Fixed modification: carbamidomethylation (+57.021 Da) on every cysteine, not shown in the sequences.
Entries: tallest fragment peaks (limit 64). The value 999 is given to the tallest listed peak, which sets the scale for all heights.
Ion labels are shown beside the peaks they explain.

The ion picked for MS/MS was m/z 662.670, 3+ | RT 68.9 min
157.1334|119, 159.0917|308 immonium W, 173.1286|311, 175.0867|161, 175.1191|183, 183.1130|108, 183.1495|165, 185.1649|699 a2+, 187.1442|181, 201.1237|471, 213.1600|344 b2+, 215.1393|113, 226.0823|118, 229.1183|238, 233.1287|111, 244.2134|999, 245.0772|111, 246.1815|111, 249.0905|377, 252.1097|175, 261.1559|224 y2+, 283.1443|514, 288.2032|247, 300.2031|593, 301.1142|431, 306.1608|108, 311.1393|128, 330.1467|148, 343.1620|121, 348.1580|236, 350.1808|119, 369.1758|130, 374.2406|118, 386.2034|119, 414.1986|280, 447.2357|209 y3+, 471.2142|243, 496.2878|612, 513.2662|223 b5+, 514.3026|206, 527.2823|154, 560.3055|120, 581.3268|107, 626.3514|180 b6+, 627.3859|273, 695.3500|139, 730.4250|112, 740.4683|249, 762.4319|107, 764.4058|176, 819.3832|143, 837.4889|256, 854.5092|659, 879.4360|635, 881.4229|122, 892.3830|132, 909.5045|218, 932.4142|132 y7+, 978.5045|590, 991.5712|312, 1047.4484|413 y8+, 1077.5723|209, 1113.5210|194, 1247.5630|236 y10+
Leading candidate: VIANDLISIDENNQWNK - 0.99
Formula: C86H136N24O30
Bonds covered: 8 of 16
Protein match: B-keto acyl reductase, putative (EHI_163540, C4M3T5)
Observed mass: 1984.988 Da

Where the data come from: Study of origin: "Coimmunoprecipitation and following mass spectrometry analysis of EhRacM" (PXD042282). The sample under study is from Entamoeba histolytica HM-1:IMSS. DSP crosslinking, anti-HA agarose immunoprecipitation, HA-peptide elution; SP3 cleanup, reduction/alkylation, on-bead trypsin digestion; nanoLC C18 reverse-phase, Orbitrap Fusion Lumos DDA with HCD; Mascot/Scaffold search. Experimental condition: strain: HM-1:IMSS; material: trophozoites; genotype: HA-EhRacM overexpression; treatment: DSP crosslinking; medium: BIS medium; extract: anti-HA co-immunoprecipitation eluate. Cleavage enzyme: trypsin. Instrument = Orbitrap Fusion Lumos.